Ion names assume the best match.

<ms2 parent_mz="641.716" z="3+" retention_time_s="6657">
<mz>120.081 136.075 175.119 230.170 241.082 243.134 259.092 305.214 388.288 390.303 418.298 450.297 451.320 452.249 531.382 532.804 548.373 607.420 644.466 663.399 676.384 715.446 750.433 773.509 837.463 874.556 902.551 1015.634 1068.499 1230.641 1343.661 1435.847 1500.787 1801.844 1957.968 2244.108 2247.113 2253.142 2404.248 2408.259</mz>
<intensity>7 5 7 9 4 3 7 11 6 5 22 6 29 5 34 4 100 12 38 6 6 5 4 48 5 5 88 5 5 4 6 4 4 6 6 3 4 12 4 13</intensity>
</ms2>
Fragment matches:
y1 +K[TMTpro]: 451.32
y2 +P: 548.37
y3 +D: 663.40
y4 +S: 750.43
y5 +S: 837.46
b1 +[TMTpro]-I: 418.30
b2 +L: 531.38
b3 +L: 644.47
b4 +E: 773.51
b5 +E: 902.55
b6 +L: 1015.63
a1: 390.30
a5: 874.56
EE-H2O internal: 241.08
LE internal: 243.13
EE internal: 259.09
whole tag: 305.21
Candidate: [TMTpro]-ILLEELASSDPK[TMTpro] 99%
Modifications: a TMTpro tag on the N-terminus and a TMTpro tag on K12 | Elemental formula: C74[13C]14H149N15[15N]4O27 | Intensity explained: 74% | Bonds covered: 11 of 11 | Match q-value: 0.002 | Source protein: Lysine-specific demethylase 2A (Kdm2a, P59997) | Organism: Mus musculus | Residues the ladder does not order: none

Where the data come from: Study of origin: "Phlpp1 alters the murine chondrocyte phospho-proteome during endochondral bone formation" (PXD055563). The sample analysed here came from Mus musculus. Sample details: material: chondrocytes; extract: total protein (unenriched); fraction: 07. Proteins were cut into peptides with trypsin. Spectra were acquired on Orbitrap Fusion Lumos.